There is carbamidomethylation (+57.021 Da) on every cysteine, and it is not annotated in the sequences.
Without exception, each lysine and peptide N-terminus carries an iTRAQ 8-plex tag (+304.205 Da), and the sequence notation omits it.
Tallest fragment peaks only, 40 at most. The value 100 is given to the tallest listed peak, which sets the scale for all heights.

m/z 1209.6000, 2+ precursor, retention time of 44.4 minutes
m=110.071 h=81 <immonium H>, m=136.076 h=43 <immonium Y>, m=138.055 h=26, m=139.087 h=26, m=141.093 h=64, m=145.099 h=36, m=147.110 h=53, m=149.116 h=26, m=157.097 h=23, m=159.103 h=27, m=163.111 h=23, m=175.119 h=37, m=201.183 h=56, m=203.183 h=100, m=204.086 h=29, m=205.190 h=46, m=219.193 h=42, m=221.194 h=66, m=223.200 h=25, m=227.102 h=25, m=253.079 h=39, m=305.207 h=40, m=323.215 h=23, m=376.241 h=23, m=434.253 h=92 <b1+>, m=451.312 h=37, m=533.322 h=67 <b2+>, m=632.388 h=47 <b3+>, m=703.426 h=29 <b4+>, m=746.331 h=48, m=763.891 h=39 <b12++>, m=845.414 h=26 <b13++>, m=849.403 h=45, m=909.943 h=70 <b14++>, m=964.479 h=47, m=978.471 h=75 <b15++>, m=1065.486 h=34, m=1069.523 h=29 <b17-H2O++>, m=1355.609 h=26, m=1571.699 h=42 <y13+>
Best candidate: EVVAGSHELGQDYEHVTML (0.99)
PTMs: only the fixed ones; Elemental formula: C98[13C]7H164N27[15N]O35S; Error: +0.6 ppm; Bond coverage: 9 of 18; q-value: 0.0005; Protein's organism: Penaeus vannamei; Residues whose order the peaks leave open: G5-S6, H7-D12, V16-L19

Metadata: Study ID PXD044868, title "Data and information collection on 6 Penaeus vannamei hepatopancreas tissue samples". Sampled organism(s): Penaeus vannamei. Recorded for this sample: material: hepatopancreas; treatment: white spot syndrome virus infection; time: 12 h post infection. Peptides were produced with trypsin as the protease. MS instrument: Q Exactive HF.